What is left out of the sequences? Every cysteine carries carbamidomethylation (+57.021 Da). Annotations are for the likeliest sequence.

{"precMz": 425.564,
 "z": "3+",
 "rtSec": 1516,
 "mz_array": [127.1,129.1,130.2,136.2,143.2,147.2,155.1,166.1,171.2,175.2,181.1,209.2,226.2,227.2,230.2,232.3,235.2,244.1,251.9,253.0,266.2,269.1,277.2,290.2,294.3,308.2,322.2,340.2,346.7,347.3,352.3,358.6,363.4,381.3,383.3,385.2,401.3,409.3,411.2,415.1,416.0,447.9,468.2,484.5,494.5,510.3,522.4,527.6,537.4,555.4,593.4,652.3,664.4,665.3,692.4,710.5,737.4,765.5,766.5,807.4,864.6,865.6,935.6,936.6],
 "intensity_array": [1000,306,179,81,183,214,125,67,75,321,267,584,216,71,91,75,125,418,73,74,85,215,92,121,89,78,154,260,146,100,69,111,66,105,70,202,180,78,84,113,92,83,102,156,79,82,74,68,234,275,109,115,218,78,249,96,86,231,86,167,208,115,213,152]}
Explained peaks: 129.1 y1-H2O | 147.2 y1 | 175.2 a2 | 226.2 y2-H2O | 244.1 y2 | 322.2 b3-H2O | 340.2 b3 | 363.4 y3-H2O | 381.3 y3 | 383.3 y6^2+ | 411.2 b4 | 447.9 b8^2+ | 468.2 y8^2+ | 510.3 b5 | 537.4 y4 | 765.5 y6 | 766.5 y6 isotope | 864.6 y7 | 865.6 y7 isotope | 935.6 y8 | 936.6 y8 isotope
Rank 1: AMHAVIDRHPK, probability 99%
PTMs: none | Molecular formula: C55H91N19O14S | Calculated monoisotopic mass: 1273.6714 Da | Bond coverage: 7 of 10 | Observed mass: 1273.670 Da | Order not shown by the fragments: A1-H3, I6-D7

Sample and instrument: The sample under study is from Synechococcus sp. Sample details: strain: WH7803; genotype: wild type; medium: ASW medium. enzyme=trypsin. The peptide ions were fragmented by HCD; the mass spectrometer was Orbitrap Fusion. Fragment masses are of low resolution, good to about 0.5 m/z.